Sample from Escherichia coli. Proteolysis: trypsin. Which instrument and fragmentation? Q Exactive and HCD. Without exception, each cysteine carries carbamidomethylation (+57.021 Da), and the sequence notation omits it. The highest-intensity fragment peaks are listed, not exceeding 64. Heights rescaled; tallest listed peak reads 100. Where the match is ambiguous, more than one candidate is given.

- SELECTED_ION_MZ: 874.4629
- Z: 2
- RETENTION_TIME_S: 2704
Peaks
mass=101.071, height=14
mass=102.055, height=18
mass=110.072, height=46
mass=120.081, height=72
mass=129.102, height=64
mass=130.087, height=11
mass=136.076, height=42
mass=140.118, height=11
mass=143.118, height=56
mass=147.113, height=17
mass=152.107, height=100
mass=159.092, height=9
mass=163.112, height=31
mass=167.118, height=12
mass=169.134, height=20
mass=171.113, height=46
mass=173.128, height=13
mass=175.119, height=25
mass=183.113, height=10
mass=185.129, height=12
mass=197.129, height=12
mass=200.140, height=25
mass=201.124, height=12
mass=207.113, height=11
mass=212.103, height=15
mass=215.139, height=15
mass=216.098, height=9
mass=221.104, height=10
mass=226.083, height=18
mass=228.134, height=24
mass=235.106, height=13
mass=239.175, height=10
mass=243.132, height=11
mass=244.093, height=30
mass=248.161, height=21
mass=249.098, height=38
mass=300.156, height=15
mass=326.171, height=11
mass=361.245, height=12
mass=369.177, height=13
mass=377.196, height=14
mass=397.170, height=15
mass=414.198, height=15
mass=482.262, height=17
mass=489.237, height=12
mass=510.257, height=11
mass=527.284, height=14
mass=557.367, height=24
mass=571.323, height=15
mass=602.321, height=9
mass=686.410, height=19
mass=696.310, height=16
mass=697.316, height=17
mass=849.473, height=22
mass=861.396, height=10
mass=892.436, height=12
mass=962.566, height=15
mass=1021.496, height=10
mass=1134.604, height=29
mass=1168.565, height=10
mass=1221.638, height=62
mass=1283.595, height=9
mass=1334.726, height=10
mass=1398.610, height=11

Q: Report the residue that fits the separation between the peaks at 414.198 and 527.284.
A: Subtraction gives 113.086, which matches the residue mass of leucine or isoleucine (L/I) (113.084).

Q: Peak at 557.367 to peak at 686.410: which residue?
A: The gap amounts to 129.043; the matching residue is glutamate (E) at residue mass 129.043.

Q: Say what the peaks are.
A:
mz,ion
102.06,immonium E
129.10,y1-H2O
130.09,y1-NH3
136.08,immonium Y
143.12,a2
147.11,y1
171.11,b2
248.16,y2
300.16,b3
361.25,y3
397.17,b4-NH3
414.20,b4
489.24,YEK[Crotonyl] internal
510.26,b5-NH3
527.28,b5
557.37,y4
602.32,y10-H2O 2+
686.41,y5
849.47,y6
962.57,y7
1134.60,y9
1221.64,y10
1334.73,y11

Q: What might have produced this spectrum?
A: GLENLSGDLYEK[Crotonyl]ITK (99%)

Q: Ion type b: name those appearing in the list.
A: b2, b3, b4 and b5.